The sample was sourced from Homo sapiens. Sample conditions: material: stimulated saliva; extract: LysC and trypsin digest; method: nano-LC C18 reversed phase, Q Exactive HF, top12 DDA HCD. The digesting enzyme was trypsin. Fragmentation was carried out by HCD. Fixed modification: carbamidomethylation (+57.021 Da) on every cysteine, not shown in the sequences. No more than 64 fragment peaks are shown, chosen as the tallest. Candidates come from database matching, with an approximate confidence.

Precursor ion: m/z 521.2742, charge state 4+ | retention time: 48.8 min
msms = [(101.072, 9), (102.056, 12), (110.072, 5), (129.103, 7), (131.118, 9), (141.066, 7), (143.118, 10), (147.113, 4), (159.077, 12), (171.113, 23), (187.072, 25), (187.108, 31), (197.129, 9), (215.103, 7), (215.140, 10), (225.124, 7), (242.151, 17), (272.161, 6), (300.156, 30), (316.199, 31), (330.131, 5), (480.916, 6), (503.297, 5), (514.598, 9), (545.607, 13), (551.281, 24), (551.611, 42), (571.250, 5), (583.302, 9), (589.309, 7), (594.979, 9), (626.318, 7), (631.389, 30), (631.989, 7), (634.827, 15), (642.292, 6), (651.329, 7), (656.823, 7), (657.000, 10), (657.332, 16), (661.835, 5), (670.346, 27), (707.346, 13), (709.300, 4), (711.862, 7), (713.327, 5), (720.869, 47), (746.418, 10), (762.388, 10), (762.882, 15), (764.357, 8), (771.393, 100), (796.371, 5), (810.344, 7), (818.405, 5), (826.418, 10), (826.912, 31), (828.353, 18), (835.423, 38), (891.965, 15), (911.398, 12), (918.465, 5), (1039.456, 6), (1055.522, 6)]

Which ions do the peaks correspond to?
147.11 = y1 | 631.39 = y5 | 316.20 = y5++ | 746.42 = y6 | 918.47 = y8 | 1055.52 = y9 | 634.83 = y11++ | 670.35 = y12++ | 720.87 = y13++ | 480.92 = y13+++ | 771.39 = y14++ | 514.60 = y14+++ | 835.42 = y15++ | 891.97 = y16++ | 594.98 = y16+++ | 657.00 = y18+++ | 171.11 = b2 | 300.16 = b3 | 129.10 = y1-H2O | 626.32 = y11-NH3++ | 661.84 = y12-NH3++ | 711.86 = y13-H2O++ | 762.39 = y14-H2O++ | 762.88 = y14-NH3++ | 826.42 = y15-H2O++ | 826.91 = y15-NH3++ | 143.12 = a2 | 272.16 = a3 | 159.08 = internal GE-CO | 187.07 = internal GE | 242.15 = internal LQ | 101.07 = immonium Q | 102.06 = immonium E | 110.07 = immonium H | 657.33 = y18+++ 13C

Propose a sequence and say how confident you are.
LGELQTTAGRHGDDLRNTK
Certainty: 0.99
Other possibilities: none close

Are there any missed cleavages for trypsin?
Yes, 2: after R10 and R16.

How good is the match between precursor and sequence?
Calculation gives m/z 521.2726, hence an error of +3.0 ppm.